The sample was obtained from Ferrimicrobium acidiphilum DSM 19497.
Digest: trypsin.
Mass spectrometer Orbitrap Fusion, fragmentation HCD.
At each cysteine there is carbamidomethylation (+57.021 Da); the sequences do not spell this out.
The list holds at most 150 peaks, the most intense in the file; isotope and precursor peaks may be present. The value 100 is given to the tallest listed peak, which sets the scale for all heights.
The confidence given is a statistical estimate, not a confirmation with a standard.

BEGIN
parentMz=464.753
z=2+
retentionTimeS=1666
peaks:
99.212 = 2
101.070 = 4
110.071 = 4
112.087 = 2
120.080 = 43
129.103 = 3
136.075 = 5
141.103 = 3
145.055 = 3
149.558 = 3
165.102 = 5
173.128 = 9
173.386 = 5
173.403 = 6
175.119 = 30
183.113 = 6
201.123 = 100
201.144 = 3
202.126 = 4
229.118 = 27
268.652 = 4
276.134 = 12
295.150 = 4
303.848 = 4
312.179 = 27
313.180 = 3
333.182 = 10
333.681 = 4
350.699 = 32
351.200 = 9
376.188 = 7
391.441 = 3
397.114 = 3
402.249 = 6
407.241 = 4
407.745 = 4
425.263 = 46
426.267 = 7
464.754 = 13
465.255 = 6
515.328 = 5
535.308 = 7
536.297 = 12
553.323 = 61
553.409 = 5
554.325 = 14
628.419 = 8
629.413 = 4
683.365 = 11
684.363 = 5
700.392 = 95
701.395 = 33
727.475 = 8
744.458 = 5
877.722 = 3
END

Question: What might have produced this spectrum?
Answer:
1. DLFQLHR, probability 99%

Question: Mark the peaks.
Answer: 101.070 is imm(Q); 110.071 is imm(H); 112.087 is imm(R-NH3); 120.080 is imm(F); 175.119 is y1; 201.123 is a2; 202.126 is a2 M+1; 229.118 is b2; 268.652 is y4-NH3^2; 276.134 is internal FQ; 295.150 is y2-NH3; 312.179 is y2; 313.180 is y2 M+1; 350.699 is y5^2; 351.200 is y5^2 M+1; 376.188 is b3; 407.241 is y6^2; 425.263 is y3; 426.267 is y3 M+1; 464.754 is parent^2; 465.255 is parent^2 M+1; 535.308 is y4-H2O; 536.297 is y4-NH3; 553.323 is y4; 554.325 is y4 M+1; 683.365 is y5-NH3; 684.363 is y5-NH3 M+1; 700.392 is y5; 701.395 is y5 M+1

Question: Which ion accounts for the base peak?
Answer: The ion a2 gives the peak at m/z 201.123; it corresponds to the first 2 residues (DL), charge 1+, minus CO.

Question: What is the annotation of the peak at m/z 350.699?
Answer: m/z 350.699 is assigned as y5^2, that is, the last 5 residues (FQLHR), charge 2+.